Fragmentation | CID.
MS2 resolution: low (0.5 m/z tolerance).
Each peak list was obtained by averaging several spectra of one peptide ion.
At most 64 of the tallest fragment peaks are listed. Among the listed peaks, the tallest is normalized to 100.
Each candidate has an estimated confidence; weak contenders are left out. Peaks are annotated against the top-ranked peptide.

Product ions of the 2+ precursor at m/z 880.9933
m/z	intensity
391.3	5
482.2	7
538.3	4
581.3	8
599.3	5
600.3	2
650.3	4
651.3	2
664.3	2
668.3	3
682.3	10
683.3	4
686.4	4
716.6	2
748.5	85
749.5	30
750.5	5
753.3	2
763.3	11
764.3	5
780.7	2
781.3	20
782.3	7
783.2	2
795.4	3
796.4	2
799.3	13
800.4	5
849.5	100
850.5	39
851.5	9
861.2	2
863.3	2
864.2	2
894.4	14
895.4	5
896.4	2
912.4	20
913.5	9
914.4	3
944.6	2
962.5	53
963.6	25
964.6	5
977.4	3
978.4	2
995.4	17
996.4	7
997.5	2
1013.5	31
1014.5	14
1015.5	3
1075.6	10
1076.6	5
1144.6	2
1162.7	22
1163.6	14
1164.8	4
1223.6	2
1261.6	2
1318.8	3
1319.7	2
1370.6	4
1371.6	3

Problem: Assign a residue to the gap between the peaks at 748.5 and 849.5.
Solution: Taking the difference yields 101.0, in agreement with threonine (T), residue mass 101.0.

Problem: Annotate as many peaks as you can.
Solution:
m/z 849.5: y7
m/z 748.5: y6
m/z 962.5: y8
m/z 850.5: y7 13C
m/z 1013.5: b10
m/z 749.5: y6 13C
m/z 963.6: y8 13C
m/z 1162.7: y10
m/z 781.3: b8-H2O or y14++
m/z 912.4: b9
m/z 995.4: b10-H2O
m/z 1163.6: y10 13C
m/z 1014.5: b10 13C
m/z 894.4: b9-H2O
m/z 799.3: b8
m/z 1075.6: y9
m/z 913.5: b9 13C
m/z 581.3: b6-H2O
m/z 996.4: b10-H2O 13C
m/z 482.2: b5-H2O
m/z 895.4: b9-H2O 13C
m/z 391.3: y3
m/z 599.3: b6
m/z 1076.6: y9 13C
m/z 800.4: b8 13C
m/z 1370.6: b13
m/z 686.4: b7
m/z 1318.8: y12
m/z 668.3: b7-H2O
m/z 1371.6: b13 13C
m/z 1319.7: y12 13C
m/z 944.6: y8-H2O
m/z 1144.6: y10-H2O
m/z 600.3: b6 13C

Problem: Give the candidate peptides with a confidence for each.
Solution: SIELGVSLITPLFSER
Reliability: near certain, 99%

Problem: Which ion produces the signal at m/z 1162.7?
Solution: The signal at m/z 1162.7 corresponds to y10, namely the last 10 residues (SLITPLFSER), charge 1+.

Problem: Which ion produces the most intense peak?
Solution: m/z: 849.5 | Ion: y7 | Description: the last 7 residues (TPLFSER), charge 1+

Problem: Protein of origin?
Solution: Ribosomal RNA small subunit methyltransferase E (rsmE, P0AGL7), residues 99 to 114.